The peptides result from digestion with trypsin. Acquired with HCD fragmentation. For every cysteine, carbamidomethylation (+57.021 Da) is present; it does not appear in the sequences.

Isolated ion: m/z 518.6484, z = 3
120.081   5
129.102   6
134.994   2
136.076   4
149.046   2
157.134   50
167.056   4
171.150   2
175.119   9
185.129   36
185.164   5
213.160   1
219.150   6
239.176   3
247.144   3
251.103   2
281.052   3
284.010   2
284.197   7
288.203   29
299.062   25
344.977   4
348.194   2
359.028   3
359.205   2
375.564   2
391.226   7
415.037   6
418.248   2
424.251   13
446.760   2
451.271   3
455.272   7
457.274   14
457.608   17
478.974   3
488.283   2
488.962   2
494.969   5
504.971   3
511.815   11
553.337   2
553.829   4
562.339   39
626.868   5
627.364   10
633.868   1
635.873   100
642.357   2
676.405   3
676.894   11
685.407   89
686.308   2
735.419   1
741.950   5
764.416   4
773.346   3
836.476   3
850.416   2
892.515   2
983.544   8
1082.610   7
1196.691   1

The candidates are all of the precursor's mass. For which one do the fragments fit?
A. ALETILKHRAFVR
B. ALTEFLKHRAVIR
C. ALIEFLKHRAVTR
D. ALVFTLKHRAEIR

Choice D, ALVFTLKHRAEIR. Series b and y, matched ions: 5 for A, 6 for B, 4 for C and 13 for D.

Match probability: 0.99
Annotated peaks: y(1) = 175.119 | y(2) = 288.203 | y(4) = 488.283 | y(6)^2 = 391.226 | y(7)^2 = 455.272 | y(8)^2 = 511.815 | y(9)^2 = 562.339 | y(10)^2 = 635.873 | y(10)^3 = 424.251 | y(11)^2 = 685.407 | y(11)^3 = 457.274 | y(12)^2 = 741.950 | y(12)^3 = 494.969 | b(2) = 185.129 | b(3) = 284.197 | b(11)^2 = 633.868 | y(5)-NH3 = 627.364 | y(6)-NH3 = 764.416 | y(7)-NH3 = 892.515 | y(7)-NH3^2 = 446.760 | y(9)-H2O^2 = 553.337 | y(9)-NH3^2 = 553.829 | y(10)-H2O^2 = 626.868 | y(11)-H2O^2 = 676.405 | y(11)-NH3^2 = 676.894 | a(2) = 157.134 | internal LV-CO = 185.164 | internal LV = 213.160 | internal VF-CO = 219.150 | internal VF = 247.144 | internal VFT = 348.194 | immonium F = 120.081 | y(11)^3 iso1 = 457.608